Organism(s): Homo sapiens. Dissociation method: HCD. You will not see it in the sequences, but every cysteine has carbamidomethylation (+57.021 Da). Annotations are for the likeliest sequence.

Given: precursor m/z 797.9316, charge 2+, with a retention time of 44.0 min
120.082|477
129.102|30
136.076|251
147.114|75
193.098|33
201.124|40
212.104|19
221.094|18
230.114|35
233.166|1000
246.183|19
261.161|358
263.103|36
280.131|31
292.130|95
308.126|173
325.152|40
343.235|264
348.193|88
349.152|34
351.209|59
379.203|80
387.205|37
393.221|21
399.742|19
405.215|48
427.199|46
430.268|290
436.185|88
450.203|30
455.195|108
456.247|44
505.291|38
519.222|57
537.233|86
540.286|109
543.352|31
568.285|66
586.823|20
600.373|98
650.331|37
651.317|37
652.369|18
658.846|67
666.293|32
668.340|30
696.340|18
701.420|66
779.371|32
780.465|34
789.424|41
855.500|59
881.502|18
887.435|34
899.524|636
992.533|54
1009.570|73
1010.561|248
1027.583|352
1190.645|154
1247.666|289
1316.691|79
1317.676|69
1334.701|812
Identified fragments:
120.082  F immonium
129.102  y1-H2O
136.076  Y immonium
147.114  y1
193.098  int GY-CO
201.124  int IS
212.104  int QT-H2O
221.094  int GY
230.114  int QT
233.166  a2
246.183  y2
261.161  b2
292.130  int YQ
308.126  int SGY
343.235  y3
348.193  b3
349.152  int GYQ
387.205  b4-H2O
399.742  y8++
405.215  b4
430.268  y4
436.185  int SGYQ
450.203  int GYQT
456.247  int PTGLS
505.291  y10-H2O++
540.286  a5
543.352  y5
568.285  b5
586.823  y11-H2O++
600.373  y6
658.846  y13-H2O++
668.340  a6
696.340  b6
701.420  y7
779.371  b7-H2O
780.465  y8-H2O
789.424  parent-NH3++
899.524  y9
1009.570  y10-H2O
1010.561  y10-NH3
1027.583  y10
1190.645  y11
1247.666  y12
1316.691  y13-H2O
1317.676  y13-NH3
1334.701  y13
Ranking: {"FISGYQTPTGLSPVK": "near certain"}
Mods: none
Molecular formula: C74H115N17O22
Share of listed intensity explained: 89%
Backbone bonds with an ion: 13 of 14
Protein: Prostaglandin reductase 3 (PTGR3, Q8N4Q0)
Protein positions: 271-285
Order not fixed by the main ion series: F1-I2